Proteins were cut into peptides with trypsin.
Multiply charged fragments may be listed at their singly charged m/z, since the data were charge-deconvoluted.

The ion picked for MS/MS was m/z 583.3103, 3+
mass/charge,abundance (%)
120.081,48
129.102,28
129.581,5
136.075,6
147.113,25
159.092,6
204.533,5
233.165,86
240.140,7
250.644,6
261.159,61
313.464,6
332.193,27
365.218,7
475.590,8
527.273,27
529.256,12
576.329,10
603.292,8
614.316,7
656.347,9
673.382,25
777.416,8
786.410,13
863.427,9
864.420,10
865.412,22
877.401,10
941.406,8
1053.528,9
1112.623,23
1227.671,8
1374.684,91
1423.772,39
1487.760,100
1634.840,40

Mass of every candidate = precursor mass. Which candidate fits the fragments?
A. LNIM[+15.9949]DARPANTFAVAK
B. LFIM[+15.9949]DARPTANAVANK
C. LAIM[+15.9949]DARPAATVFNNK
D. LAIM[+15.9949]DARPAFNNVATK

LFIM[+15.9949]DARPTANAVANK, option B.

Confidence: 99%
Assignments: 147.113: y1 +K, 332.193: y3 +AN, 1112.623: y11, 614.316: y12++ +D, 1374.684: y13 +M[+15.9949], 1634.840: y15 +FI, 261.159: b2 +LF, 1487.760: b14, 129.102: y1-H2O, 1423.772: y14-CH4SO, 233.165: a2, 120.081: imm F